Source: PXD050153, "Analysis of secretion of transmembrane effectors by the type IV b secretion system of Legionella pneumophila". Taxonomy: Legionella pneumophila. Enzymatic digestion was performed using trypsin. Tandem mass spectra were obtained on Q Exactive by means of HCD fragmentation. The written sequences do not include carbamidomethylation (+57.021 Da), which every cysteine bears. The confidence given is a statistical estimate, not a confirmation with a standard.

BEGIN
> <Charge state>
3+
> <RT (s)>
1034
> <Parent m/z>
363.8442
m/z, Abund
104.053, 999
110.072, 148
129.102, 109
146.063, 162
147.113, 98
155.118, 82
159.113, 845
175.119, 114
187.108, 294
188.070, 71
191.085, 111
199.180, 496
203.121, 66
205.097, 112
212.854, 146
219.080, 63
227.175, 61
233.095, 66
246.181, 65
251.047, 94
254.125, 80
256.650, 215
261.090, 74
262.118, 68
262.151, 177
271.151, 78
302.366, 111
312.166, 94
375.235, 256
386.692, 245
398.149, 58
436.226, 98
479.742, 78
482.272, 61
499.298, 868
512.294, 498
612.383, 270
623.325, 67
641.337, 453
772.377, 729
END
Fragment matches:
- 175.12: y1
- 262.15: y2
- 375.24: y3
- 512.29: y4
- 256.65: y4^2
- 641.34: y5
- 772.38: y6
- 386.69: y6^2
- 436.23: y7^2
- 479.74: y8^2
- 219.08: b2
- 623.33: y5-18
- 312.17: y5-18^2
- 191.09: a2
- 159.11: internal SV-28
- 187.11: internal SV
- 233.10: internal ME-28
- 261.09: internal ME
- 398.15: internal MEH
- 104.05: immonium M
- 110.07: immonium H
Ranking:
1) MSVMEHLSR	0.99
Modified residues: none
Monoisotopic mass: 1088.5107 Da
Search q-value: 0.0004
Taxon: Legionella pneumophila
Residues the ladder does not order: none